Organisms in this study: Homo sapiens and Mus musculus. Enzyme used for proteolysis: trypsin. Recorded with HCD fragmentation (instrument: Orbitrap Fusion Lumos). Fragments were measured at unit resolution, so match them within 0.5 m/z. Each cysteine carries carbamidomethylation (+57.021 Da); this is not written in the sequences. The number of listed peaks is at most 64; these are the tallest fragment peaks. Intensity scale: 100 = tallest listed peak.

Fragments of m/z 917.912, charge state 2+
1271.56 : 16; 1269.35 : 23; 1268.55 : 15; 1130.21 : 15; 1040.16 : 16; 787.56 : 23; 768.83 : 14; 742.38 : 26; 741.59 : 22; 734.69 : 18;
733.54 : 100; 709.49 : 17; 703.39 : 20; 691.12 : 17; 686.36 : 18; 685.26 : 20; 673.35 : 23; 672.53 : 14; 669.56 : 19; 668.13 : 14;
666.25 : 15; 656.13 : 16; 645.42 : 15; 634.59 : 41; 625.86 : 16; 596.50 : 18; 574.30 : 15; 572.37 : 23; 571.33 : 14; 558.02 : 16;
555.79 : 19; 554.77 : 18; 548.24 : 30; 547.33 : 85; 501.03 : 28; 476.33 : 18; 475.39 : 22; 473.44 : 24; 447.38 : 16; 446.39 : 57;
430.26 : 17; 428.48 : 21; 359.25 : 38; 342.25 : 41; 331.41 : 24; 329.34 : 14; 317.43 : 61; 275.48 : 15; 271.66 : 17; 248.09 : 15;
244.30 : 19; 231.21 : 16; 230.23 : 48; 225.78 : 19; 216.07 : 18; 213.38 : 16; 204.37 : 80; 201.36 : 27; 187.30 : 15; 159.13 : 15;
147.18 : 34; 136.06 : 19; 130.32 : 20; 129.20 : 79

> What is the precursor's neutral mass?
Computed: 1833.809 Da. Method: (m/z − 1.00728) × 2.

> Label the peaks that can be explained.
147.18: y_1 +K
204.37: y_2 +G
317.43: y_3 +L
446.39: y_4 +E
547.33: y_5 +T
733.54: y_6 +W
230.23: b_2 +DN
359.25: b_3 +E
703.39: b_6 +DDN
129.20: y_1-H2O
187.30: y_2-NH3
342.25: b_3-NH3
571.33: b_5-H2O
572.37: b_5-NH3
685.26: b_6-H2O
1271.56: b_11-NH3
331.41: a_3
159.13: immonium W
447.38: y_4 isotope
548.24: y_5 isotope
734.69: y_6 isotope

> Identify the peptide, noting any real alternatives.
* DNEDDNQTGLWTELGK: 99%

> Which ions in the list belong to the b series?
b2, b3 and b6.